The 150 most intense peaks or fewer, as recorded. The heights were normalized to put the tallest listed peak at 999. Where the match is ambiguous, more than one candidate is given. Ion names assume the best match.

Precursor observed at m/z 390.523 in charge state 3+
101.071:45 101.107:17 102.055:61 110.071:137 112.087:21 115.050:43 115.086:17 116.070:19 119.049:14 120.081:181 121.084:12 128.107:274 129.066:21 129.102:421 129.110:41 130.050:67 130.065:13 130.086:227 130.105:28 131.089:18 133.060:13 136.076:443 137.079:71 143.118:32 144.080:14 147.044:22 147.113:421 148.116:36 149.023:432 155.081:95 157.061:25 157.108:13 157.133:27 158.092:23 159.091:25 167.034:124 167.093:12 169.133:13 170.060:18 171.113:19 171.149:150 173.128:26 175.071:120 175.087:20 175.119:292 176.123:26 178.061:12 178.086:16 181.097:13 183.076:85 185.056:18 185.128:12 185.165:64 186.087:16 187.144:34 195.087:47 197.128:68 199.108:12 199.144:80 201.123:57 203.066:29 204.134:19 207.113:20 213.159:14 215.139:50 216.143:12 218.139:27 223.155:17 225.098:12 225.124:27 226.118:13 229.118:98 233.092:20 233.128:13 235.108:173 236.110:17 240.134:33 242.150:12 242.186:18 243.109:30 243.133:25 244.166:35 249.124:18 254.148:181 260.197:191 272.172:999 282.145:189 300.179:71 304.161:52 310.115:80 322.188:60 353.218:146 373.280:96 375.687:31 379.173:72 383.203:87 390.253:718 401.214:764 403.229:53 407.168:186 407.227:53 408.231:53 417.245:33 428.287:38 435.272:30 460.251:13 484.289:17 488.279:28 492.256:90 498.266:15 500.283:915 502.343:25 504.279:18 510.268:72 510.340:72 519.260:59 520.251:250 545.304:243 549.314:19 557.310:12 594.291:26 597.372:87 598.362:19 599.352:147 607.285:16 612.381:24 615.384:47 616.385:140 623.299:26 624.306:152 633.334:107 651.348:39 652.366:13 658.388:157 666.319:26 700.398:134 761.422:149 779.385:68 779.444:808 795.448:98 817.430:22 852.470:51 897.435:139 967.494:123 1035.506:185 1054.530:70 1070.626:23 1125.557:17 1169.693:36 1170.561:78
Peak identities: 175.119 y1+ | 304.161 y2+ | 417.245 y3+ | 488.279 y4+ | 545.304 y5+ | 658.388 y6+ | 795.448 y7+ | 852.470 y8+ | 967.494 y9+ | 1054.530 y10+ | 203.066 b2+ | 157.108 y1-H2O+ | 158.092 y1-NH3+ | 185.056 b2-H2O+ | 175.071 a2+ | 102.055 Imm-E | 110.071 Imm-H | 112.087 Imm-R-NH3 | 176.123 y1+ M+1
Peptide call: DSDGHLGALER
Estimated probability: 0.90
Chemical formula: C47H76N16O19
Explained intensity: 11%
Cleavages seen: 10 of 10
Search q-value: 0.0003
Protein: Pre-mRNA-splicing factor SYF1 (LOC107763122, A0A1S3XAT8)
Residues: 896-906
Order not fixed by the main ion series: none

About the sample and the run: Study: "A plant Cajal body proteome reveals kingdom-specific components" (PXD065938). Taxon: Nicotiana benthamiana. The sample: material: leaf nuclear fractions and isolated Cajal bodies; extract: fluorescence-activated sorted nuclei and particles, crosslink reversed; method: label-free, Orbitrap Exploris 480, top20 HCD; pooled peak list. enzyme=trypsin. Fragments with a clear isotope pattern were recalculated as singly charged ions.